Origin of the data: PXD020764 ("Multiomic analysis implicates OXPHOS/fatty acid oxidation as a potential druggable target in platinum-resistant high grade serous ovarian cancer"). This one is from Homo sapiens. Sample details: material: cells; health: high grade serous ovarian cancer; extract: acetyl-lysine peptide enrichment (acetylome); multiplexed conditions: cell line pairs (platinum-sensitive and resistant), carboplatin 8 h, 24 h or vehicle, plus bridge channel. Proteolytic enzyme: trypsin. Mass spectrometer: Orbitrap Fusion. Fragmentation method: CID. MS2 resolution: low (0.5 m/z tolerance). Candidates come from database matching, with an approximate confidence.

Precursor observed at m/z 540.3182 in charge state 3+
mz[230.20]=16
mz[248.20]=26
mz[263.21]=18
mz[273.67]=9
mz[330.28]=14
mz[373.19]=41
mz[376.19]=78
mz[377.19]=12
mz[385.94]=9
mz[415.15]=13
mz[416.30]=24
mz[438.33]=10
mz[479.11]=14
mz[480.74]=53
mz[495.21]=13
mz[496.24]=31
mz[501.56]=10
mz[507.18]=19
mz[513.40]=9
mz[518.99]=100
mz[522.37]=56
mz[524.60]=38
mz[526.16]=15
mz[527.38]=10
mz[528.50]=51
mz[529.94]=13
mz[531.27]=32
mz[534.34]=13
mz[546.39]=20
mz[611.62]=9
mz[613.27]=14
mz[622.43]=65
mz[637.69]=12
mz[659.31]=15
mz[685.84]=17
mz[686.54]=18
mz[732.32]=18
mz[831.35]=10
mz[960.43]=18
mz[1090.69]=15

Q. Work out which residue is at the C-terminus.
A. Residue: lysine (K).

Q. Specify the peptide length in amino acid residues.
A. It has 11 residues.

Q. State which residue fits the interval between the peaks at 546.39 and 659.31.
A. The gap equals 112.92 and corresponds to leucine or isoleucine (L/I), which has a residue mass of 113.08.

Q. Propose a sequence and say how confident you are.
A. [+229.1629]-GSGTAEVELK[+42.0106]K[+229.1629] [98%]

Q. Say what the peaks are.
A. 376.19: y1, 622.43: b10^2, 480.74: b8^2, 528.50: b9-H2O^2, 416.30: b7^2, 546.39: y2, 732.32: b6, 960.43: b8, 659.31: y3, 613.27: b10-H2O^2, 330.28: y3^2, 534.34: precursor-H2O^3, 377.19: y1 isotope, 831.35: b7, 273.67: y2^2

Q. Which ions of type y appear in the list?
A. y1, y2 and y3.

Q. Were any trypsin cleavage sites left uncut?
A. There are none.

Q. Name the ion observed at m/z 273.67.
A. That's y2^2 at m/z 273.67, in other words the last 2 residues (KK), charge 2+.